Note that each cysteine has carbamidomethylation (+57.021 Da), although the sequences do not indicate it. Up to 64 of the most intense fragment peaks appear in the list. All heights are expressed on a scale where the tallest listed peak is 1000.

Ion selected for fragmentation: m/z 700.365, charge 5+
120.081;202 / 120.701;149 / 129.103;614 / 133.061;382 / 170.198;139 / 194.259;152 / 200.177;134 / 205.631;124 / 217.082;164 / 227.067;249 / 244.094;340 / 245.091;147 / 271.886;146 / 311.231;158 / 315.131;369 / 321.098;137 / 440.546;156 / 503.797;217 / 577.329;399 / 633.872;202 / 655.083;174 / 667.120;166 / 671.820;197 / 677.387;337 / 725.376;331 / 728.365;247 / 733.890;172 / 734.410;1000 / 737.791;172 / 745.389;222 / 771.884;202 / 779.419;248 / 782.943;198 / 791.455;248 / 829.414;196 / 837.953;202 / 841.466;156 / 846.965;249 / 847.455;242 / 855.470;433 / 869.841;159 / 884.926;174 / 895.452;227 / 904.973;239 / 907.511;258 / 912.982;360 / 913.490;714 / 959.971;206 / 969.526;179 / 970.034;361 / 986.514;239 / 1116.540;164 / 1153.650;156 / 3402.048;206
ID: DQAVKSEMSKLNTQLDELNSLFVKYNRKAQ, 90%
Modifications: none
Chemical formula: C151H249N43O50S
Theoretical neutral mass: 3496.7984 Da
Precursor neutral mass: 3496.789 Da
Order not shown by the fragments: D1-Q2, V4-S9, K10-Q14, E17-L18, Y25-Q30
Annotated peaks:
- y6, 779.419
- y7 +K, 907.511
- y8++ +V, 503.797
- y9 +F, 1153.650
- y9++, 577.329
- y10++ +L, 633.872
- y11++ +S, 677.387
- y12++ +N, 734.410
- y14++ +EL, 855.470
- y15++ +D, 912.982
- y16++ +L, 969.526
- y21+++, 841.466
- b2 +DQ, 244.094
- b3 +A, 315.131
- b20++, 1116.540
- y14-NH3++, 846.965
- b2-NH3, 227.067
- b14-H2O++, 771.884
- SE internal, 217.082
- F immonium, 120.081
- y15++ iso1, 913.490
- y16++ iso1, 970.034

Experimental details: Digestion of the proteins employed Asp-N. MS2 spectra: HCD, acquired on Orbitrap Exploris 480.